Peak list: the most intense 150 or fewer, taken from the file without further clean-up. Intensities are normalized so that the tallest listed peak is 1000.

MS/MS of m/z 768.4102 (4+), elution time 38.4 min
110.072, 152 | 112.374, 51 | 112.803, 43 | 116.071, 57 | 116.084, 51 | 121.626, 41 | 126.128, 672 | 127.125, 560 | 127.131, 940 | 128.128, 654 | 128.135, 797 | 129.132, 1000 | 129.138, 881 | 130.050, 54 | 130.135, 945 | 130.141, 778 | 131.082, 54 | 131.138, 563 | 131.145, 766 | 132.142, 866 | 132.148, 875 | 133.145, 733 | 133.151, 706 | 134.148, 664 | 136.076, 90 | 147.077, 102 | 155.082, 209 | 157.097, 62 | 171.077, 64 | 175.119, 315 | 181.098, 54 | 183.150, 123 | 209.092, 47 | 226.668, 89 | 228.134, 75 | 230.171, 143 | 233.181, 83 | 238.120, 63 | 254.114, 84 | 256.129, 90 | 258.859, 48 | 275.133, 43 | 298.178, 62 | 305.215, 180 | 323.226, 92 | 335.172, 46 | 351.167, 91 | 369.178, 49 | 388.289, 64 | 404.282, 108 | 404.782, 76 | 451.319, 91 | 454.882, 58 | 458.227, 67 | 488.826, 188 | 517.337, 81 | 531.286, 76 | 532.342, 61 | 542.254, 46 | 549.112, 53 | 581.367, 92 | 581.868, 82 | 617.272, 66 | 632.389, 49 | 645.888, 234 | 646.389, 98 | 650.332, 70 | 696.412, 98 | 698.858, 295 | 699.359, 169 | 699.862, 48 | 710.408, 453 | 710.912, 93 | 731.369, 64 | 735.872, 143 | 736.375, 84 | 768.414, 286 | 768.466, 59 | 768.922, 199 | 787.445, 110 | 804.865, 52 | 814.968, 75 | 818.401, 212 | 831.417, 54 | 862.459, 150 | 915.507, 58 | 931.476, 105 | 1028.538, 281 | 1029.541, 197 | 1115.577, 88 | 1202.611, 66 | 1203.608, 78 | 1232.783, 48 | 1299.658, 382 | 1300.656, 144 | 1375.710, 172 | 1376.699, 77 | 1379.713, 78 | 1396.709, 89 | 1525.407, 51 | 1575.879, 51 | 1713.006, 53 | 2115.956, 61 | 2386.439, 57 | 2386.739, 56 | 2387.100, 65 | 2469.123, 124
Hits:
* (tmtpro)-K(tmtpro)APAGQEEPGTPPSSPLSAEQLDR [99%]
Modified residues: a TMTpro tag on the N-terminus and a TMTpro tag on K1 | Calculated mass: 3069.6228 Da | Mass error: -3.6 ppm | Cleavages seen: 15 of 23 | Taxon: Homo sapiens | Measured neutral mass: 3069.612 Da | Stretches of unproven order: K1-A4, P9-G10, P16-L17, A19-E20, Q21-D23
What each peak is: 126.128 -> reporter ion, 127.125 -> reporter ion, 127.131 -> reporter ion, 128.128 -> reporter ion, 128.135 -> reporter ion, 129.132 -> reporter ion, 129.138 -> reporter ion, 130.135 -> reporter ion, 130.141 -> reporter ion, 131.138 -> reporter ion, 131.145 -> reporter ion, 132.142 -> reporter ion, 132.148 -> reporter ion, 133.145 -> reporter ion, 133.151 -> reporter ion, 134.148 -> reporter ion, 155.082 -> internal PG, 175.119 -> y1, 238.120 -> internal PGT-H2O, 256.129 -> internal PGT, 298.178 -> internal SPL, 305.215 -> whole tag, 369.178 -> internal PPSS, 488.826 -> b4^2+, 517.337 -> b5^2+, 531.286 -> y4, 581.367 -> b6^2+, 581.868 -> b6^2+ M+1, 645.888 -> b7^2+, 646.389 -> b7^2+ M+1, 650.332 -> y12^2+, 698.858 -> y13^2+, 699.359 -> y13^2+ M+1, 699.862 -> y13^2+ M+2, 710.408 -> b8^2+, 710.912 -> b8^2+ M+1, 731.369 -> y6, 768.414 -> p^4+, 787.445 -> b10^2+, 818.401 -> y7, 1028.538 -> y9, 1029.541 -> y9 M+1, 1115.577 -> y10, 1202.611 -> y11, 1203.608 -> y11 M+1, 1299.658 -> y12, 1300.656 -> y12 M+1, 1396.709 -> y13

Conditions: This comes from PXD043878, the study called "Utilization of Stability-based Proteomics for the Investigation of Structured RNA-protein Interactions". Organism: Homo sapiens. The digesting enzyme was trypsin. Tandem mass spectra were obtained on Orbitrap Exploris 480 by means of HCD fragmentation.